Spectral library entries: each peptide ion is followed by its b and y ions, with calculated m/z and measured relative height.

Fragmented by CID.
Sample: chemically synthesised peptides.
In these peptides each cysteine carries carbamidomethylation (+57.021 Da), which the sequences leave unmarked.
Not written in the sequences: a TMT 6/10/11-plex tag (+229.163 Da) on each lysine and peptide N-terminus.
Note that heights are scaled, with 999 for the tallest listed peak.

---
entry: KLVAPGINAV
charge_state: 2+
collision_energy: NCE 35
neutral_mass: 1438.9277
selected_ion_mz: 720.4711
Mz: [303.166, 484.339, 512.850, 569.392, 570.325, 587.428, 626.413, 641.362, 661.932, 700.512, 799.581, 870.618, 1024.692, 1137.776]
intensity: [10, 20, 190, 230, 509, 60, 619, 120, 999, 60, 270, 729, 30, 90]
annotation: ["y3", "b5^2", "b6^2", "b7^2", "y6", "b1", "b8^2", "y7", "b9^2", "b2", "b3", "b4", "b6", "b7"]

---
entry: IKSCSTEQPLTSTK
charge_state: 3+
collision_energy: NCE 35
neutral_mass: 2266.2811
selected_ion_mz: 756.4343
Mz: [350.760, 376.276, 394.276, 438.274, 474.291, 477.323, 517.807, 564.355, 568.331, 632.852, 665.403, 696.881, 745.408, 778.487, 801.950, 852.474, 875.540, 895.990, 946.514, 947.575, 963.024, 1003.599, 1034.607, 1264.697, 1392.756]
intensity: [10, 50, 10, 50, 20, 60, 30, 150, 60, 300, 230, 999, 130, 50, 170, 100, 400, 20, 10, 10, 30, 30, 10, 40, 50]
annotation: ["b2^2", "y1", "b3^2", "y6^2", "b4^2", "y2", "b5^2", "y3", "b6^2", "b7^2", "y4", "b8^2", "b9^2", "y5", "b10^2", "b11^2", "y6", "b12^2", "b13^2", "b4", "y13^2", "y7", "b5", "b7", "b8"]

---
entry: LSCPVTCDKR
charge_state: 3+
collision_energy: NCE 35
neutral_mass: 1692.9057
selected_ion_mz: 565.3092
Mz: [175.119, 266.692, 324.206, 343.254, 404.221, 430.286, 454.745, 504.279, 532.377, 552.805, 590.317, 632.821, 647.404, 676.337, 687.370, 760.404, 786.438, 807.434, 887.486, 908.482, 1007.551, 1104.603, 1162.543]
intensity: [40, 999, 20, 70, 20, 50, 20, 30, 170, 180, 230, 30, 30, 120, 30, 230, 80, 10, 30, 20, 20, 10, 330]
annotation: ["y1", "y2^2", "y3^2", "b1", "y4^2", "b2", "y5^2", "y6^2", "y2", "y7^2", "b3", "y8^2", "y3", "y9^2", "b4", "b9^2", "b5", "y4", "b6", "y5", "y6", "y7", "b8"]

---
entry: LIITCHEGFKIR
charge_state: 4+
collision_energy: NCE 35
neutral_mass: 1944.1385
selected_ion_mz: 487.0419
Mz: [175.119, 323.234, 326.869, 343.254, 372.556, 396.768, 425.279, 425.899, 456.338, 459.582, 489.800, 497.276, 534.971, 548.805, 553.322, 558.330, 569.422, 577.315, 591.016, 638.345, 650.850, 670.470, 688.869, 745.411, 801.953, 830.501, 849.551]
intensity: [70, 10, 110, 70, 500, 50, 569, 569, 509, 400, 70, 40, 100, 280, 190, 999, 440, 50, 340, 769, 20, 210, 659, 70, 30, 150, 10]
annotation: ["y1", "y3^2", "y6^3", "b1", "y7^3", "y4^2", "y5^2", "y8^3", "b2", "y9^3", "y6^2", "y10^3", "y11^3", "b7^2", "b10^3", "y7^2", "b3", "b8^2", "b11^3", "y8^2", "b9^2", "b4", "y9^2", "y10^2", "y11^2", "b5", "y5"]

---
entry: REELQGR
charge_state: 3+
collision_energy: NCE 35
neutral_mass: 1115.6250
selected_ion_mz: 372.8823
Mz: [116.574, 175.119, 180.603, 193.639, 232.140, 237.145, 258.161, 301.666, 322.682, 360.199, 379.224, 386.271, 443.253, 471.764, 473.283, 515.314, 602.326, 731.368]
intensity: [43, 348, 22, 195, 413, 65, 261, 43, 999, 999, 109, 43, 652, 782, 782, 43, 217, 87]
annotation: ["y2^2", "y1", "y3^2", "b1^2", "y2", "y4^2", "b2^2", "y5^2", "b3^2", "y3", "b4^2", "b1", "b5^2", "b6^2", "y4", "b2", "y5", "y6"]

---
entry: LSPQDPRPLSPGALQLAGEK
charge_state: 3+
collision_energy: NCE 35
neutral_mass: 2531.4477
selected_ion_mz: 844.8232
Mz: [430.286, 562.340, 770.425, 882.022]
intensity: [12, 12, 749, 999]
annotation: ["b2", "y3", "b5", "y15^2"]